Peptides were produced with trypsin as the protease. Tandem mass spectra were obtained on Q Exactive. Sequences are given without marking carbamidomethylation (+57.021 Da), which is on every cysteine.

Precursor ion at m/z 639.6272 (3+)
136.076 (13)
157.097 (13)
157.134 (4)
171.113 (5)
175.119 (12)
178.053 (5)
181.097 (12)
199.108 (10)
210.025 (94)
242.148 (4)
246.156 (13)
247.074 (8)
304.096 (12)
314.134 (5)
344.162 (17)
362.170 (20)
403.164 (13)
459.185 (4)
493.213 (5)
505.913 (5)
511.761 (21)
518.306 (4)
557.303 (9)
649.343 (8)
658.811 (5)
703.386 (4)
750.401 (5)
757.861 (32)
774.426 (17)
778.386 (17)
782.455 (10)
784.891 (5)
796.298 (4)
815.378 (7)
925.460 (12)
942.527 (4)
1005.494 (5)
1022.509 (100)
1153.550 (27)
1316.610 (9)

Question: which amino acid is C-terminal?
Residue: arginine (R).

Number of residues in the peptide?
Length: 16 residues.

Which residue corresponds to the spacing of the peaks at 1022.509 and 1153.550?
Difference 131.041, in line with methionine (M) (residue mass 131.040).

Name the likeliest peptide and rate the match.
1. VGMDPTYMPFEMTNKR [almost certain]

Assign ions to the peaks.
175.119 -> y1 +R | 518.306 -> y4 +TNK | 649.343 -> y5 +M | 778.386 -> y6 +E | 925.460 -> y7 +F | 1022.509 -> y8 +P | 511.761 -> y8++ | 1153.550 -> y9 +M | 1316.610 -> y10 +Y | 658.811 -> y10++ | 757.861 -> y12++ +PT | 815.378 -> y13++ +D | 157.097 -> b2 +VG | 403.164 -> b4 +MD | 1005.494 -> y8-NH3 | 171.113 -> int PT-CO | 181.097 -> int PT-H2O | 199.108 -> int PT | 247.074 -> int MD | 304.096 -> int GMD | 314.134 -> int DPT | 344.162 -> int PTY-H2O | 362.170 -> int PTY | 493.213 -> int PTYM | 136.076 -> Imm-Y